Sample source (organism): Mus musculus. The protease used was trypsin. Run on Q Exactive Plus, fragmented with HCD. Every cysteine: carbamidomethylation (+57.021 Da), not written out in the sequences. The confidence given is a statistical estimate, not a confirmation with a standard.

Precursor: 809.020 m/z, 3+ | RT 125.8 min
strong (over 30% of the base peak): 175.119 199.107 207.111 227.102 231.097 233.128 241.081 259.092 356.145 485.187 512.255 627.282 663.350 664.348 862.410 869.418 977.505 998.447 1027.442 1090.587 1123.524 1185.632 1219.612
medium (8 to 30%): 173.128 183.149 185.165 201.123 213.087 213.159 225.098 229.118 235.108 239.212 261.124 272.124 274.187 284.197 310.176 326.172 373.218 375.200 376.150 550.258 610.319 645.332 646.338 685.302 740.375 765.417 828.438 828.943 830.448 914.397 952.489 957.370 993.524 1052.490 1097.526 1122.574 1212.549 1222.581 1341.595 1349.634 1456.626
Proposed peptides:
#1 EEIPEEELN(+0.98)EDVEEIDHAER [confident]
Molecular formula: C100H153N25O45; Monoisotopic mass: 2424.0452 Da; Taxon: Mus musculus; Order not shown by the fragments: P4-E5, E6-L8, A18-E19
Peak assignments:
mz,ion
175.119,y1
231.097,a2
241.081,b2-H2O
259.092,b2
356.145,int PEE
375.200,y3
485.187,int PEEE
512.255,y4
627.282,y5
685.302,y17^3
740.375,y6
869.418,y7
914.397,y15^2
998.447,y8
1027.442,y17^2
1097.526,y9
1212.549,y10
1341.595,y11
1456.626,y12